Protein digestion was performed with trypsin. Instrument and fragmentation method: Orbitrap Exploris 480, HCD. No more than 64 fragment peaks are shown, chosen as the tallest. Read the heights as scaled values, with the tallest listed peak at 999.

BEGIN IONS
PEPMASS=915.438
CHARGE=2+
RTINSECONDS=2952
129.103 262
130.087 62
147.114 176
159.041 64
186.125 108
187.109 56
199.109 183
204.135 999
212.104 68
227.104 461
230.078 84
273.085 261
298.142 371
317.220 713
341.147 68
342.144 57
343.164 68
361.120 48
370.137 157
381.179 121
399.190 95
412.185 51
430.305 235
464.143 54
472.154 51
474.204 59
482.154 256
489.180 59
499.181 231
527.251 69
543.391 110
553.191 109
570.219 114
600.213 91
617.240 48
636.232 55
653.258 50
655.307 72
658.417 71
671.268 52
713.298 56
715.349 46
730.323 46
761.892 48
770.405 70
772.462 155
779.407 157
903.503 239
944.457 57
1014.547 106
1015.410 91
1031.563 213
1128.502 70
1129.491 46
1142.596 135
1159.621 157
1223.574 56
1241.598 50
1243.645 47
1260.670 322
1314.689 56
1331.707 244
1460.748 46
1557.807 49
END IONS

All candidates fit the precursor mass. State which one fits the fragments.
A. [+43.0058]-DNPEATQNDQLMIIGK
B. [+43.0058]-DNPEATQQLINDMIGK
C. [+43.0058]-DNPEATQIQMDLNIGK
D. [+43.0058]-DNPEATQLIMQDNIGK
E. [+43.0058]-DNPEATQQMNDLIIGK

E

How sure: fairly high
Peak labels: y1-H2O at 129.103; y1-NH3 at 130.087; y1 at 147.114; b1 at 159.041; y2-H2O at 186.125; y2-NH3 at 187.109; internal PE-CO at 199.109; y2 at 204.135; internal NP at 212.104; internal PE at 227.104; internal ND at 230.078; b2 at 273.085; internal PEA at 298.142; y3 at 317.220; internal NPE at 341.147; a3 at 342.144; internal NDL at 343.164; internal MND at 361.120; b3 at 370.137; internal PEAT at 399.190; internal NPEA at 412.185; y4 at 430.305; internal MNDL at 474.204; b4-NH3 at 482.154; internal QMND at 489.180; b4 at 499.181; internal PEATQ at 527.251; y5 at 543.391; b5-NH3 at 553.191; b5 at 570.219; b6-H2O at 653.258; internal PEATQQ at 655.307; y6 at 658.417; b6 at 671.268; y14-H2O^2 at 770.405; y7 at 772.462; y14^2 at 779.407; y8 at 903.503; y9 at 1031.563; y10-NH3 at 1142.596; y10 at 1159.621; y11-NH3 at 1243.645; y11 at 1260.670; y12-NH3 at 1314.689; y12 at 1331.707; y13 at 1460.748; y14 at 1557.807